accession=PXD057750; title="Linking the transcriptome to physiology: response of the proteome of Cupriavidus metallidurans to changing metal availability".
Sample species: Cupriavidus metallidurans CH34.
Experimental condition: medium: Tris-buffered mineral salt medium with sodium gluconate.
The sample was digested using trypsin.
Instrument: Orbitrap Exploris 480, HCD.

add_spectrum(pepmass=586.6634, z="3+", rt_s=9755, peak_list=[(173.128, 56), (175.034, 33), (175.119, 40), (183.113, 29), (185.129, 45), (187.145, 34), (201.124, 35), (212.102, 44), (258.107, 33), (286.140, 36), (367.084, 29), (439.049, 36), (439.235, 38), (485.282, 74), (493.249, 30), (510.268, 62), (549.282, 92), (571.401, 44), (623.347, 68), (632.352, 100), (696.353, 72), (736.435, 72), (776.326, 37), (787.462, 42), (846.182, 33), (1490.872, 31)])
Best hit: PNVQAILVNIFGGIM[Oxidation]R, probability 99%
Modifications: oxidation on M15
Formula: C79H132N22O21S
Monoisotopic mass: 1756.9658 Da
Bond coverage: 8 of 15
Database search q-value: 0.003
Organism: Cupriavidus metallidurans
Cleavage: one end was not made by the enzyme
Order not shown by the fragments: P1-N2, V3-Q4, V8-I10, G12-M15
Ions assigned: y1 = 175.119, int. AI = 185.129, b2 = 212.102, b4 = 439.235, y5-CH4SO = 485.282, b5-NH3 = 493.249, b5 = 510.268, y5 = 549.282, b6 = 623.347, y6-CH4SO = 632.352, y6 = 696.353, b7 = 736.435